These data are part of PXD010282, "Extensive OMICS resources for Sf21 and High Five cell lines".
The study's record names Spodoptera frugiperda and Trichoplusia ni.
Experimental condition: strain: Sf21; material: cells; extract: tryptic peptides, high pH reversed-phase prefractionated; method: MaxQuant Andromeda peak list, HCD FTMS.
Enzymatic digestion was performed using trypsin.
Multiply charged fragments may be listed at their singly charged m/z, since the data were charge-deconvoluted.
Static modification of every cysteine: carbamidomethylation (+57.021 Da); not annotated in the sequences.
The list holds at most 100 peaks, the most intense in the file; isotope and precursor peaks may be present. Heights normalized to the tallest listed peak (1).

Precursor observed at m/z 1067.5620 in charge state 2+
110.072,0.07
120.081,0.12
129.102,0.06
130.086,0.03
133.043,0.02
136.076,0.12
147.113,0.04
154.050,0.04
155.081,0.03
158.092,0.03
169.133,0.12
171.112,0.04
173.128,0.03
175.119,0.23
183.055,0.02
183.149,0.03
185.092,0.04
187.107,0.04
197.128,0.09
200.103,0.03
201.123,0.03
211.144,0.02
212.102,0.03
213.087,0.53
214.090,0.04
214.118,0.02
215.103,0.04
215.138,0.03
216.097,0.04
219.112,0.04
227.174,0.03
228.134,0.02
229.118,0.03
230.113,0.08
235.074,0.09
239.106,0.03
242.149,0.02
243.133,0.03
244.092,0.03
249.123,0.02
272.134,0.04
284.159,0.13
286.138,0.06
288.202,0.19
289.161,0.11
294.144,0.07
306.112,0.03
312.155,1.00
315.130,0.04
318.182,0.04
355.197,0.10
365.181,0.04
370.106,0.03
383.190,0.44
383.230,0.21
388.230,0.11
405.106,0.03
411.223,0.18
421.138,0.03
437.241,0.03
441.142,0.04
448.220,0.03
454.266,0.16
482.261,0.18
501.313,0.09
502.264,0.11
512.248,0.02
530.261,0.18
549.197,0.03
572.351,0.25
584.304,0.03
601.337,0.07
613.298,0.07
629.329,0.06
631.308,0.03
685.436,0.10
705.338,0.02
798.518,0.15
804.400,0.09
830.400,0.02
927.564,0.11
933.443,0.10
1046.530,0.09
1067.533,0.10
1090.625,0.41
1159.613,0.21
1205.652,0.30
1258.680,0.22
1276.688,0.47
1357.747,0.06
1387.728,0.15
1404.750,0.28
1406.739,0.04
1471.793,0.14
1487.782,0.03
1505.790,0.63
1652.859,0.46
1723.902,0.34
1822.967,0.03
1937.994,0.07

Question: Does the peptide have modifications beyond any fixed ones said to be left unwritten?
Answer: No.

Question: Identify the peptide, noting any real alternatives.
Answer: VPDVAFTQADYELIALVNR, confident, 99%

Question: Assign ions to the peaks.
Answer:
175.119: y(1)
289.161: y(2)
388.230: y(3)
501.313: y(4)
572.351: y(5)
685.436: y(6)
798.518: y(7)
927.564: y(8)
1090.625: y(9)
1205.652: y(10)
1276.688: y(11)
1404.750: y(12)
1505.790: y(13)
1652.859: y(14)
1723.902: y(15)
1822.967: y(16)
1937.994: y(17)
197.128: b(2)
312.155: b(3)
411.223: b(4)
482.261: b(5)
629.329: b(6)
158.092: y(1)-NH3
272.134: y(2)-NH3
1258.680: y(11)-H2O
1387.728: y(12)-NH3
1487.782: y(13)-H2O
294.144: b(3)-H2O
169.133: a(2)
284.159: a(3)
383.230: a(4)
454.266: a(5)
601.337: a(6)
171.112: internal VA
185.092: internal PD-CO
187.107: internal DV-CO
200.103: internal QA
212.102: internal TQ-H2O
213.087: internal PD
214.118: internal VN
215.103: internal DV
215.138: internal EL-CO
219.112: internal AF
227.174: internal LI
230.113: internal TQ
243.133: internal EL
249.123: internal FT
286.138: internal DVA
315.130: internal QAD
318.182: internal VAF
383.190: internal PDVA
448.220: internal AFTQ
530.261: internal PDVAF
631.308: internal PDVAFT
120.081: imm. F
136.076: imm. Y
214.090: internal PD 13C